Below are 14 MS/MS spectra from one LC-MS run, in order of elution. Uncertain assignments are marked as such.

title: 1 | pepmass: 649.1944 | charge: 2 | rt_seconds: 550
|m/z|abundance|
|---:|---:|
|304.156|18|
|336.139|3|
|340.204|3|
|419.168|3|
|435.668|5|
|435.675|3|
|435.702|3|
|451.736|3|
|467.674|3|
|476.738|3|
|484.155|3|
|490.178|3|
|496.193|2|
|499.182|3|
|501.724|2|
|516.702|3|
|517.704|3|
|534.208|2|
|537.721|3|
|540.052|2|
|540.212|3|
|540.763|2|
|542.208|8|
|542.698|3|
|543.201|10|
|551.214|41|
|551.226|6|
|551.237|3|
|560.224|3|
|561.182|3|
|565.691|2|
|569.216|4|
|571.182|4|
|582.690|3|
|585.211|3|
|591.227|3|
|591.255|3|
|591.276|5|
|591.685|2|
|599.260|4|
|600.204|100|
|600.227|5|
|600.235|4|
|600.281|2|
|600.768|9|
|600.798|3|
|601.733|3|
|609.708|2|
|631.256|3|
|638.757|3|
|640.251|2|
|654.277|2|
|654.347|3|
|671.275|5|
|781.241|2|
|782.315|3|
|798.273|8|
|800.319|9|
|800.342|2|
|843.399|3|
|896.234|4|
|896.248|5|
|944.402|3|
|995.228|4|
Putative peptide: S[Phospho]YS[Phospho]EHDDER
Estimated probability: 90%
Lower-ranked matches: S[Phospho]Y[Phospho]SEHDDER (confidence 10%)
The peaks do not settle the modification site.
Chemical formula: C45H66N14O27P2
Bonds covered: 6 of 8
Organism: Homo sapiens
Order not fixed by the main ion series: E8-R9
Interpreted peaks, taking the likeliest candidate: 304.156 y2 | 336.139 y5²⁺ | 484.155 y7²⁺ | 516.702 y8-H3PO4²⁺ | 534.208 y4 | 565.691 y8²⁺ | 600.204 precursor-H3PO4²⁺ | 671.275 y5 | 782.315 y6-H2O | 800.319 y6 | 896.248 b7-H3PO4

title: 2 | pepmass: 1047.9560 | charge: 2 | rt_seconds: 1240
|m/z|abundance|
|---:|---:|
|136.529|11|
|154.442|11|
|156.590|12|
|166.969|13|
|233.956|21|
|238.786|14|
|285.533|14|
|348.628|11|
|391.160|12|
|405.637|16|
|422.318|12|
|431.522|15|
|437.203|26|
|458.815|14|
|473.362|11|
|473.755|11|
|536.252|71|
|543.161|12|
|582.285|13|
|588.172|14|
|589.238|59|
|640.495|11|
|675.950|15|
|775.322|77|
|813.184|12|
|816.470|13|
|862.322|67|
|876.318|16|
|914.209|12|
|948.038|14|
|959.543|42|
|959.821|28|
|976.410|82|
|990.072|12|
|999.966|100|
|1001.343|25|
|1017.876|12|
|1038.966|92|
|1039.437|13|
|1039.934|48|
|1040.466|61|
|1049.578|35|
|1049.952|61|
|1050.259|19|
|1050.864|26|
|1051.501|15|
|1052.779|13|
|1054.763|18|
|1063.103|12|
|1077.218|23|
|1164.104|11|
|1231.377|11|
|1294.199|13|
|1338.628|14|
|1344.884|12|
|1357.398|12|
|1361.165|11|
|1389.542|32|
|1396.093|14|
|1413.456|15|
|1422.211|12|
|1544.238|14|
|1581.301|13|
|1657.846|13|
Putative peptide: T[Phospho]GVHHYSGNNIELGTAC[Carbamidomethyl]GK
Estimated probability: 25%
Lower-ranked matches: TGVHHY[Phospho]SGNNIELGTAC[Carbamidomethyl]GK (confidence 20%); PAGSGGGGGEAAT[Phospho]WGHRFWR isolated at M+1 (confidence 10%); TGVHHYS[Phospho]GNNIELGTAC[Carbamidomethyl]GK (confidence 5%); something else (confidence 40%)
Interpreted peaks, taking the likeliest candidate: 536.252 y5 | 862.322 b7 | 1038.966 precursor-H2O²⁺ | 1039.437 precursor-NH3²⁺ | 1389.542 b12

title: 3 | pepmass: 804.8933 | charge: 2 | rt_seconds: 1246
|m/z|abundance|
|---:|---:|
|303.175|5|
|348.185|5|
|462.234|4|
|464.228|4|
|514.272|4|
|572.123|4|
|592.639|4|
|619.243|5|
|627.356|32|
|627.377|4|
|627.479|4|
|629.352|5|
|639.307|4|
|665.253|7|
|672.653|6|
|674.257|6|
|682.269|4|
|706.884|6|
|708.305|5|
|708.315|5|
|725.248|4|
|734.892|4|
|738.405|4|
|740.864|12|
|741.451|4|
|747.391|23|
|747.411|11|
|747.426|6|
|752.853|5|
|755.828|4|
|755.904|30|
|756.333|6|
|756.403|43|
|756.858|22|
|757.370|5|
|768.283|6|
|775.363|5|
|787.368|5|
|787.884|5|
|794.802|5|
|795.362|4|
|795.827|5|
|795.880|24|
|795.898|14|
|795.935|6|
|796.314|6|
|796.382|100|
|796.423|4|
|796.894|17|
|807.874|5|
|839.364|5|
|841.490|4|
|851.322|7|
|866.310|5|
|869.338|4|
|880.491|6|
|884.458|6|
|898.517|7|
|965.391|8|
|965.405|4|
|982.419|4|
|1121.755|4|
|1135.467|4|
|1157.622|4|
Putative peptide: QKASS[Phospho]EGTIPQVQR
Estimated probability: 50%
Lower-ranked matches: QKAS[Phospho]SEGTIPQVQR (confidence 45%)
The peaks do not settle the modification site.
Organism: Homo sapiens
Interpreted peaks, taking the likeliest candidate: 303.175 y2 | 514.272 y9²⁺ | 627.356 y5 | 740.864 y13²⁺ | 755.904 precursor-H3PO4²⁺ | 756.403 precursor-H3PO4²⁺+i | 768.283 b7 | 795.880 precursor-H2O²⁺ | 796.382 precursor-NH3²⁺ | 841.490 y7 | 851.322 b8-H2O | 869.338 b8 | 880.491 y8-H2O | 884.458 b9-H3PO4 | 898.517 y8 | 965.391 b9-NH3 | 982.419 b9

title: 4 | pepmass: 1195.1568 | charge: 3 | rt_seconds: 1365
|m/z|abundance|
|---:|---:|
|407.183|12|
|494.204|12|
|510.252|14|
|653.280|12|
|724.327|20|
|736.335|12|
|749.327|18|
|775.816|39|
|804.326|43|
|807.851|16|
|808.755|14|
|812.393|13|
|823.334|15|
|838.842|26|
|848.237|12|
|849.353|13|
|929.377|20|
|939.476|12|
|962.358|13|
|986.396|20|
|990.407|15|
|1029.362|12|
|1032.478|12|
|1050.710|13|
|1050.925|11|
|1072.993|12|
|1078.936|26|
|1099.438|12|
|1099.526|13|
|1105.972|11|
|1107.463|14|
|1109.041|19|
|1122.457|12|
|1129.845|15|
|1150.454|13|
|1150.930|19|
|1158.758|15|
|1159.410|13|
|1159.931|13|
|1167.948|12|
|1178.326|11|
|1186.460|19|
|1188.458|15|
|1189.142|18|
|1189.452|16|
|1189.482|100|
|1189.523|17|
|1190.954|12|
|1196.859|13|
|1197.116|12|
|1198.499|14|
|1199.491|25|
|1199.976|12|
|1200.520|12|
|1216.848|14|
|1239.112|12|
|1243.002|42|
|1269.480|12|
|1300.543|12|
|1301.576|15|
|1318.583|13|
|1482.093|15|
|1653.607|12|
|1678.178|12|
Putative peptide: QGGYSQSNYNSPGSGQNYSGPPSSY[Phospho]QSSQGGYGR
Estimated probability: 75%
Lower-ranked matches: QGGYSQSNYNSPGSGQNY[Phospho]SGPPSSYQSSQGGYGR (confidence 5%); something else (confidence 20%)
The peaks do not settle the modification site.
Interpreted peaks, taking the likeliest candidate: 724.327 y7 | 775.816 y14²⁺ | 804.326 y15²⁺ | 838.842 y16-H2O²⁺ | 929.377 y17²⁺ | 986.396 y18²⁺ | 1078.936 y20²⁺ | 1099.438 b10 | 1122.457 y21²⁺ | 1186.460 b11 | 1189.142 precursor-H2O³⁺ | 1189.482 precursor-NH3³⁺ | 1190.954 y23-NH3²⁺ | 1199.491 y23²⁺ | 1243.002 y24²⁺ | 1269.480 y11 | 1482.093 y28²⁺

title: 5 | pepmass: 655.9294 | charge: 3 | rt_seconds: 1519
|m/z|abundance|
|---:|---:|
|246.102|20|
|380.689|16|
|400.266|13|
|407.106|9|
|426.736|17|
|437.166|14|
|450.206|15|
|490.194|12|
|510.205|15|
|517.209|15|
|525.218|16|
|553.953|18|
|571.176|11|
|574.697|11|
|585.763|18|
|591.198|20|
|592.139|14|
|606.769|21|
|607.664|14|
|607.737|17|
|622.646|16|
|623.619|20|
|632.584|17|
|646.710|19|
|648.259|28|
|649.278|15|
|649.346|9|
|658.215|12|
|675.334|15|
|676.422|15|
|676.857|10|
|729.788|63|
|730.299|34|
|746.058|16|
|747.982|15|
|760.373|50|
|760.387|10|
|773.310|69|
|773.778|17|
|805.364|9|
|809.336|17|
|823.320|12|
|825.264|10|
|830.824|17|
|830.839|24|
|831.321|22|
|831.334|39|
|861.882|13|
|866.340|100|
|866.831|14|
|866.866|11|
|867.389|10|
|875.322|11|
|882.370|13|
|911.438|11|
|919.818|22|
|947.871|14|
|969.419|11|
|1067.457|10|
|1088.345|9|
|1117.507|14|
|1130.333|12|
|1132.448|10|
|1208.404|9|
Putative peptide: AYADSYYY[Phospho]EDGGMKPR
Estimated probability: 75%
Lower-ranked matches: AYADSYY[Phospho]YEDGGMKPR (confidence 25%)
The peaks do not settle the modification site.
Organism: Homo sapiens
Interpreted peaks, taking the likeliest candidate: 380.689 y7²⁺ | 400.266 y3 | 437.166 int(YADS) | 490.194 b5-H2O | 648.259 y10²⁺ | 729.788 y11²⁺ | 760.373 y7 | 773.310 y12²⁺ | 830.824 y13²⁺ | 831.321 y13²⁺+i | 866.340 y14²⁺ | 947.871 y15²⁺ | 1132.448 y9

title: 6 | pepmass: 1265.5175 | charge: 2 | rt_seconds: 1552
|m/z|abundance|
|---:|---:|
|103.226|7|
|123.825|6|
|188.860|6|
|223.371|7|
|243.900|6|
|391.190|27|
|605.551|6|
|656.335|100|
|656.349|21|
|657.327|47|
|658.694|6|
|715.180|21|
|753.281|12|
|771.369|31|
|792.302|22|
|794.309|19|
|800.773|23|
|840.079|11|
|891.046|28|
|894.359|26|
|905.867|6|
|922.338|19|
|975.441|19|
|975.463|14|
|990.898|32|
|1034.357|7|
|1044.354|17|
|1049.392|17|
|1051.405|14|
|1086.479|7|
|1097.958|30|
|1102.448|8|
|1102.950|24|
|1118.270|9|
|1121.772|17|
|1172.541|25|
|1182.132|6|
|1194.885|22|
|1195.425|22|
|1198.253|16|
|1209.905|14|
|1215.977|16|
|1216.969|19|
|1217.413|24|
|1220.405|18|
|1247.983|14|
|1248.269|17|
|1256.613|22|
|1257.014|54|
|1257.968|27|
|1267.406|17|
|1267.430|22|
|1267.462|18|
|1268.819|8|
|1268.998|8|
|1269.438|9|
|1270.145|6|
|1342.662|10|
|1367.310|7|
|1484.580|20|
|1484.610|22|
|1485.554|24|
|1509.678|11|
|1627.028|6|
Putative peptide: NYAGEEEEEGSGSSEGFDPPATDR
Estimated probability: 90%
Chemical formula: C103H148N28O47
Bonds covered: 7 of 23
Organism: Homo sapiens
Order not fixed by the main ion series: N1-E8, G10-S11, G12-E15, G16-F17, P19-A21, T22-R24
Interpreted peaks: 391.190 y3 | 656.335 y6 | 771.369 y7 | 922.338 b8 | 975.463 y9 | 1034.357 b9-NH3 | 1051.405 b9 | 1086.479 y10-H2O | 1195.425 b11 | 1257.014 precursor-NH3²⁺

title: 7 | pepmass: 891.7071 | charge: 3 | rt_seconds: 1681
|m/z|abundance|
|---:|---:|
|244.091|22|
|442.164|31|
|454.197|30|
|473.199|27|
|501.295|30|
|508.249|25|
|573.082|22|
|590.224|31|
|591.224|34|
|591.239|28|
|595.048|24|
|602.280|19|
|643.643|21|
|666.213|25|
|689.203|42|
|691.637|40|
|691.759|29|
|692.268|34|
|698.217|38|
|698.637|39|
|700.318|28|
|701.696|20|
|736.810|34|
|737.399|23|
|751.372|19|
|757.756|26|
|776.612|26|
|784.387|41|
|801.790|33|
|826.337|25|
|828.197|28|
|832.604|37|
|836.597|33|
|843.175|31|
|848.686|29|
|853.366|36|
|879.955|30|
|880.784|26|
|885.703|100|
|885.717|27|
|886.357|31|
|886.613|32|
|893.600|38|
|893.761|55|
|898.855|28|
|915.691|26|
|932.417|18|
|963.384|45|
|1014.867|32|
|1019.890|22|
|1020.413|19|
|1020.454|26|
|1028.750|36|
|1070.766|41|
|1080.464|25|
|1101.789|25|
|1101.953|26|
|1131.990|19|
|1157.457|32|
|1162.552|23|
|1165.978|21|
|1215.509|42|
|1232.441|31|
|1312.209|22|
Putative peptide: ENVEYIEREESDGEY[Phospho]DEFGRK
Estimated probability: 90%
Chemical formula: C110H162N29O47P
Bonds covered: 9 of 20
Organism: Homo sapiens
Order not fixed by the main ion series: E4-I6, R8-E9, S11-Y15, D16-F18, G19-K21
Interpreted peaks: 244.091 b2 | 454.197 b4-H2O | 508.249 b8-H2O²⁺ | 691.759 y11²⁺ | 751.372 y6 | 848.686 y20³⁺ | 885.703 precursor-H2O³⁺ | 898.855 y14²⁺ | 963.384 y15²⁺ | 1157.457 b18²⁺ | 1162.552 b9 | 1165.978 y18²⁺ | 1215.509 y19²⁺

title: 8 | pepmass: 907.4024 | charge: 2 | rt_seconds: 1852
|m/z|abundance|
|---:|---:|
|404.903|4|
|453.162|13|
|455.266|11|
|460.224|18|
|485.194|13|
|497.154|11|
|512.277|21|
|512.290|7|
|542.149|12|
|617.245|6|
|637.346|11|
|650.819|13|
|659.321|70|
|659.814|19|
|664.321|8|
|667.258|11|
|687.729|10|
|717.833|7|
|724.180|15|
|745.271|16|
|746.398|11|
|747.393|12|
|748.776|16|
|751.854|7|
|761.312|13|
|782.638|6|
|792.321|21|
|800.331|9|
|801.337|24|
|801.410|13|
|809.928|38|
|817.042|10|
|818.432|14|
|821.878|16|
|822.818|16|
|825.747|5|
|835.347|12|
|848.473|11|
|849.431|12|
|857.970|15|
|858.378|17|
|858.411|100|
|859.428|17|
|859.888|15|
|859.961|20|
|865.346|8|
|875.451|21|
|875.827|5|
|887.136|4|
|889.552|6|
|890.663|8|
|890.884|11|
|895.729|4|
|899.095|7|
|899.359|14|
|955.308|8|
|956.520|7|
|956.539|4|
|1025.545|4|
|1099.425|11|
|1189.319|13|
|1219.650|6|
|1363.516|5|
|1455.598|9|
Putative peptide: TLS[Phospho]DPPS[Phospho]PLPHGPPNK
Estimated probability: 70%
Lower-ranked matches: T[Phospho]LSDPPS[Phospho]PLPHGPPNK (confidence 25%)
The peaks do not settle the modification site.
Organism: Homo sapiens
Interpreted peaks, taking the likeliest candidate: 455.266 y4 | 512.277 y5 | 650.819 y12-NH3²⁺ | 659.321 y12²⁺ | 746.398 y7 | 800.331 y14²⁺ | 858.411 precursor-H3PO4²⁺ | 955.308 b8 | 956.539 y9 | 1025.545 y10-H3PO4 | 1219.650 y12-H3PO4

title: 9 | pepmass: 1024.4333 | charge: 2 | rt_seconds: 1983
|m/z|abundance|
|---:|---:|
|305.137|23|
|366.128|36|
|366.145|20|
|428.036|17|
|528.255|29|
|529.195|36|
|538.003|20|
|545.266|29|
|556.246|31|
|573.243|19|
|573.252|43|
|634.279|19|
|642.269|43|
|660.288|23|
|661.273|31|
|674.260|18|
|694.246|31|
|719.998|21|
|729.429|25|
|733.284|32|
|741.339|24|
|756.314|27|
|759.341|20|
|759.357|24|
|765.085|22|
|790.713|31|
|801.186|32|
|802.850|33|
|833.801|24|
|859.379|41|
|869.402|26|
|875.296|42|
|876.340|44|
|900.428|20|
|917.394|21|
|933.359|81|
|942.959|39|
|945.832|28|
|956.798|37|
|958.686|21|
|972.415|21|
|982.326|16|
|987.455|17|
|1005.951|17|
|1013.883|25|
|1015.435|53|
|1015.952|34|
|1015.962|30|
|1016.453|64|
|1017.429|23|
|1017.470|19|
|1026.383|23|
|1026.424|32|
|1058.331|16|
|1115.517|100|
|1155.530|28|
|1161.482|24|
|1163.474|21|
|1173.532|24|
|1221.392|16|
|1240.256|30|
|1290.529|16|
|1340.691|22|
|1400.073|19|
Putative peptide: SQDLESVQEVGGSY[Phospho]WQR
Estimated probability: 85%
Lower-ranked matches: something else (confidence 15%)
Chemical formula: C84H127N24O34P
Bonds covered: 9 of 16
Organism: Homo sapiens
Order not fixed by the main ion series: S1-D3, G12-R17
Interpreted peaks: 573.252 b5 | 642.269 b6-H2O | 660.288 b6 | 741.339 b7-H2O | 759.357 b7 | 802.850 y13²⁺ | 859.379 y14²⁺ | 869.402 b8-H2O | 876.340 y6 | 933.359 y7 | 972.415 y16-NH3²⁺ | 1015.435 precursor-H2O²⁺ | 1016.453 b9 | 1115.517 b10 | 1155.530 b11-NH3 | 1161.482 y9

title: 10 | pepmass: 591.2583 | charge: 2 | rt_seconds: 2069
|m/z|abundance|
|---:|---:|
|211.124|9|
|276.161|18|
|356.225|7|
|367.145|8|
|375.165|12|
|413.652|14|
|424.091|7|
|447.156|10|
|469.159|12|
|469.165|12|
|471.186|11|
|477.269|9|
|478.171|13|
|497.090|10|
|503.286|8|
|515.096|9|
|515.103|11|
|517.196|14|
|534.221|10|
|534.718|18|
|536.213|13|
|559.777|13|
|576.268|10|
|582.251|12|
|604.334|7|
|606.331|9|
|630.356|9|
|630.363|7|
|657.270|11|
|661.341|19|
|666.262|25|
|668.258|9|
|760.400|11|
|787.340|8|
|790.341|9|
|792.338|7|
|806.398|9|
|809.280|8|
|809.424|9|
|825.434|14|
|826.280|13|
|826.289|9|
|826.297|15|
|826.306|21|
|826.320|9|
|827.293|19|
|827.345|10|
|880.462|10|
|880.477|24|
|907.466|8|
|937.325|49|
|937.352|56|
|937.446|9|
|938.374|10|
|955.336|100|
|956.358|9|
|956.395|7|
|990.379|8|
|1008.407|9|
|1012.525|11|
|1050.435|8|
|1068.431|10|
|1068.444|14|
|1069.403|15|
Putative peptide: LLEC[Carbamidomethyl]Y[Phospho]FTR
Estimated probability: 98%
Chemical formula: C50H77N12O17PS
Bonds covered: 4 of 7
Organism: Homo sapiens
Order not fixed by the main ion series: Y5-R8
Interpreted peaks: 356.225 b3 | 413.652 y5²⁺ | 469.165 y6-H2O²⁺ | 478.171 y6²⁺ | 534.718 y7²⁺ | 582.251 precursor-H2O²⁺ | 666.262 y4 | 809.280 y5-NH3 | 826.297 y5 | 937.325 y6-H2O | 955.336 y6 | 1068.431 y7

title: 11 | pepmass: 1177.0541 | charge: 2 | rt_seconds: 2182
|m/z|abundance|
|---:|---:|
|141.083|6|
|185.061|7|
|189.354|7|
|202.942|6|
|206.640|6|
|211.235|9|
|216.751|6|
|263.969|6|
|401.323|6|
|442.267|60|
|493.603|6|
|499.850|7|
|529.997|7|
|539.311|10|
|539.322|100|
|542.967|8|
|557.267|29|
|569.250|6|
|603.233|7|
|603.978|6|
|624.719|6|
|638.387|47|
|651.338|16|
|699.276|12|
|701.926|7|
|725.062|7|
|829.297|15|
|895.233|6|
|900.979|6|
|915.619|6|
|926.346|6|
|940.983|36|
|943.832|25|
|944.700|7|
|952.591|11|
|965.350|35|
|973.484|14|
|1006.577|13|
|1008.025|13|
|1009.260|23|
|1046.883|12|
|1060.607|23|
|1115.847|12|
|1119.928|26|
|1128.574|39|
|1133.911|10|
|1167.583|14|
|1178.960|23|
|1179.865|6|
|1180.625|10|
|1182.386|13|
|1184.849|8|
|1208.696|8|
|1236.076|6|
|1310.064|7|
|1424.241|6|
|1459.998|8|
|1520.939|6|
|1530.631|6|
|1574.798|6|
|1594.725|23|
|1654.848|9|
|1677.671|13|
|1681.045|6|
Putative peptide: MPDEPEEPVVAVSS[Phospho]PAVPPPTK
Estimated probability: 85%
Lower-ranked matches: something else (confidence 15%)
Chemical formula: C101H162N23O37PS
Bonds covered: 6 of 21
Organism: Homo sapiens
Order not fixed by the main ion series: M1-E4, P5-E6, E7-S13, S14-A16, P19-K22
Interpreted peaks: 442.267 y4 | 539.322 y5 | 638.387 y6 | 651.338 int(PEEPVV) | 699.276 b6 | 940.983 y18²⁺ | 973.484 y9 | 1654.848 y16

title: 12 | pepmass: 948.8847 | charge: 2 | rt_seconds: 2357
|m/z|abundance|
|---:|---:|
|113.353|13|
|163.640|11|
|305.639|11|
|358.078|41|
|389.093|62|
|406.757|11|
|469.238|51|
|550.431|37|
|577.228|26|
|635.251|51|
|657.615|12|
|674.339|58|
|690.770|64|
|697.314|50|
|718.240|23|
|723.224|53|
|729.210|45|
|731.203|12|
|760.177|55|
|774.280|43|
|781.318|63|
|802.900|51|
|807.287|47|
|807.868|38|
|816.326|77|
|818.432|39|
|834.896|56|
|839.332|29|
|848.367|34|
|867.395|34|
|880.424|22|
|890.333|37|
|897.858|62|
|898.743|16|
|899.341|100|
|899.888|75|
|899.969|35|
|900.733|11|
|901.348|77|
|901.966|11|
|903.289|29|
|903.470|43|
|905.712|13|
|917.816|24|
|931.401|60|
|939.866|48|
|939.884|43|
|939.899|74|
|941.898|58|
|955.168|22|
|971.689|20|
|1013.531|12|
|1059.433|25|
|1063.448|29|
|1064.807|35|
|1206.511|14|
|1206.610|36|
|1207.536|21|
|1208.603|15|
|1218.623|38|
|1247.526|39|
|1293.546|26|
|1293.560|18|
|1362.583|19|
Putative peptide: GY[Phospho]GFVSFKDPSDY[Phospho]VR
Estimated probability: 90%
Chemical formula: C81H115N19O30P2
Bonds covered: 6 of 14
Organism: Homo sapiens
Order not fixed by the main ion series: G1-G3, F4-V5, K8-D9, P10-D12, Y13-R15
Interpreted peaks: 358.078 b3 | 690.770 b12²⁺ | 816.326 y6 | 899.888 precursor-H3PO4²⁺ | 939.884 precursor-H2O²⁺ | 1059.433 y8 | 1206.511 y9 | 1293.546 y10

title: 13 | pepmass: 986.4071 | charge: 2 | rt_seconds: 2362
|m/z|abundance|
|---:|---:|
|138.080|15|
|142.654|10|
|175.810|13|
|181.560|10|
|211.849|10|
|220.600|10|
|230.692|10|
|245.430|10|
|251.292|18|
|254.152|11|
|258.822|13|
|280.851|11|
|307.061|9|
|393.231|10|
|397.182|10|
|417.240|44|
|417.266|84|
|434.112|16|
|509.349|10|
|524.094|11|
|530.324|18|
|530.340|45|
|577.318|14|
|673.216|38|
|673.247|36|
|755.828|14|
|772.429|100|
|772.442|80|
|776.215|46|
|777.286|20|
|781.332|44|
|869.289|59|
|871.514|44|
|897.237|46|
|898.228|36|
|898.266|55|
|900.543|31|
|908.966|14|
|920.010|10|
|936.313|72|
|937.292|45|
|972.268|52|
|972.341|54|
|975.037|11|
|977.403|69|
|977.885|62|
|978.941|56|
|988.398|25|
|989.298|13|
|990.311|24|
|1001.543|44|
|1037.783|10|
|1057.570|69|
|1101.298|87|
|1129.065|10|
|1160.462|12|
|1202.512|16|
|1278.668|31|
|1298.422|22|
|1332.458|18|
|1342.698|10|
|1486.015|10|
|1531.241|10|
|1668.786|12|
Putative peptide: YDDYDY[Phospho]GEVNQLLER
Estimated probability: 50%
Lower-ranked matches: YDDY[Phospho]DYGEVNQLLER (confidence 30%); Y[Phospho]DDYDYGEVNQLLER (confidence 10%)
The peaks do not settle the modification site.
Interpreted peaks, taking the likeliest candidate: 417.240 y3 | 530.324 y4 | 772.429 y6 | 781.332 y12-NH3²⁺ | 871.514 y7 | 897.237 b6-H2O | 972.268 b7 | 977.403 precursor-H2O²⁺ | 977.885 precursor-NH3²⁺ | 1057.570 y9 | 1101.298 b8

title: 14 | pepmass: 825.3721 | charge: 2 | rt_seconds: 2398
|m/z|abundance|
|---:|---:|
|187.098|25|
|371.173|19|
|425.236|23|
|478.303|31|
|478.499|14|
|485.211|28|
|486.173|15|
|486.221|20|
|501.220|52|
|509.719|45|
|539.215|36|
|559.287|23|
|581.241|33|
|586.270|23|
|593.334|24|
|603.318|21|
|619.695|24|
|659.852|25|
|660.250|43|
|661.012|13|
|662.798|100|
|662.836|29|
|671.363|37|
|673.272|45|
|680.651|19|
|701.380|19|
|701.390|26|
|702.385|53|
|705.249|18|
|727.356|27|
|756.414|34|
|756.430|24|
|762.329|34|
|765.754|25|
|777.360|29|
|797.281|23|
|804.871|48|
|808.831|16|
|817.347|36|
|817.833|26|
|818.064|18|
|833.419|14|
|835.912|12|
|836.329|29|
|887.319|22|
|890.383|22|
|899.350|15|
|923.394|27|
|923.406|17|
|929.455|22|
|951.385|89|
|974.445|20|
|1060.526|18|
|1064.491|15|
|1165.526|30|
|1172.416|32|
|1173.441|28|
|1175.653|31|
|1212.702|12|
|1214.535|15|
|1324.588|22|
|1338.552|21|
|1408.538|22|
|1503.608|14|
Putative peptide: KIY[Phospho]EIY[Phospho]SDFALK
Estimated probability: 98%
Chemical formula: C72H110N14O26P2
Bonds covered: 7 of 11
Organism: Homo sapiens
Order not fixed by the main ion series: K1-I2, E4-I5, Y6-S7, A10-L11
Interpreted peaks: 478.303 y4 | 485.211 b3 | 593.334 y5 | 660.250 b9²⁺ | 727.356 b5 | 923.394 y7 | 1165.526 y9 | 1172.416 b8 | 1408.538 y10 | 1503.608 b11

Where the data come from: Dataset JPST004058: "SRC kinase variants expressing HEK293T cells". Species of origin: Homo sapiens. HEK293T cells expressing GFP-fused SRC kinase domain variants were compared with GFP-only control cells. Phosphopeptides were enriched and analysed by phosphoproteomics to study the effects of the variants. The sample: strain: HEK293T; material: cell lysate; extract: TiO2 phosphopeptide enrichment. Proteins were proteolysed with trypsin.